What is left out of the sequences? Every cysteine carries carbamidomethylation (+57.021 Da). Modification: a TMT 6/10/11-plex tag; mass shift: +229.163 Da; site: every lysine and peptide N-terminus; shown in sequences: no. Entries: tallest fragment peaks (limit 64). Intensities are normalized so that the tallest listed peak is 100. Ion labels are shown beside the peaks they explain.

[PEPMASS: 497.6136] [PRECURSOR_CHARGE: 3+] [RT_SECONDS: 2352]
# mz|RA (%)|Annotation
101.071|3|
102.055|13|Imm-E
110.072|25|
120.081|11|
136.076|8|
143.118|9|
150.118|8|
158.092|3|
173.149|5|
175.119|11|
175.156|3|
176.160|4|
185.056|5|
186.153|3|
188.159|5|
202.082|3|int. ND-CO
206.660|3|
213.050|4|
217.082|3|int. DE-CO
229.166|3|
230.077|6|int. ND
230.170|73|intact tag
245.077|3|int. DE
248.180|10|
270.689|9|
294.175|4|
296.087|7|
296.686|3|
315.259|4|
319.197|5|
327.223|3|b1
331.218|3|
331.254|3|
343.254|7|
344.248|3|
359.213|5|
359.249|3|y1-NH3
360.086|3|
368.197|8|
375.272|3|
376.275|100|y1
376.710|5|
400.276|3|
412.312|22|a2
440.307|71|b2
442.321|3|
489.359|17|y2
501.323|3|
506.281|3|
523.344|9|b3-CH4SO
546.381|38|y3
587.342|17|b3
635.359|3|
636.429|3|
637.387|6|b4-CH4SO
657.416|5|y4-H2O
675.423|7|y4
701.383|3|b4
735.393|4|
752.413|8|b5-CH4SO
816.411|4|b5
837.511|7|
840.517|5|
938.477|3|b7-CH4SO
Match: PLM(+15.99)NDEGLK (firm)
Mods: oxidation on M3
Elemental formula: C59[13C]8H113N13[15N]2O20S
Error: -1.8 ppm
Cleavages seen: 8 of 8
Source protein: Aldehyde dehydrogenase, dimeric NADP-preferring (ALDH3A1, P30838)
Position in protein: 432-440
Taxon: Homo sapiens
Observed mass: 1489.819 Da

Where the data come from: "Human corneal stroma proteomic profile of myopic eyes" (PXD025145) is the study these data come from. Organism(s): Homo sapiens. Experimental condition: run type: fraction series; material: corneal stroma tissue (surgical lenticule); clinical group: myopia; tmt channels: low myopia (3 pools) and high myopia (3 pools); fraction: fraction 8. Proteolysis was carried out with trypsin. Instrument: Q Exactive, HCD.